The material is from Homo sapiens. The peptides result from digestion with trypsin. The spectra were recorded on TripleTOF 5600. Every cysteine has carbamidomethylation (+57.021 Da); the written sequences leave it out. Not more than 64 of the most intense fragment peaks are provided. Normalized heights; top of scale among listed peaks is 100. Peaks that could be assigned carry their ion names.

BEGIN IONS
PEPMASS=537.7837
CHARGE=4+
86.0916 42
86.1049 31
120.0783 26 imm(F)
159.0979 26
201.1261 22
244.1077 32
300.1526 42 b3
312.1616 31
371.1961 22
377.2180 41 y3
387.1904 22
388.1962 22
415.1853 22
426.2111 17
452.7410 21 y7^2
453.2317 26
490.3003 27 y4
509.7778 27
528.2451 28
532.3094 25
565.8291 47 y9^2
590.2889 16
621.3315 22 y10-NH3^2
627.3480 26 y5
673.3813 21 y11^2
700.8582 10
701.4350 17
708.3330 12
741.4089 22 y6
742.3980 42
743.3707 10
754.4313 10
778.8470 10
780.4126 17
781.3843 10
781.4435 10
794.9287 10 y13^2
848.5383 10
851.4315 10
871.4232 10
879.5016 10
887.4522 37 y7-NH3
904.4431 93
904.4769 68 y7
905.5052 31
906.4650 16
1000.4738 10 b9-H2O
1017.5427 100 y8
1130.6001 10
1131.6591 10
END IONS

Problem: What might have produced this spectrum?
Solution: {"LADLFGWSQLIYNHITTR": "firm"}

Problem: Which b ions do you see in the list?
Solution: b3.

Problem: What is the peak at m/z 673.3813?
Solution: The signal at m/z 673.3813 corresponds to y11^2, namely the last 11 residues (SQLIYNHITTR), charge 2+.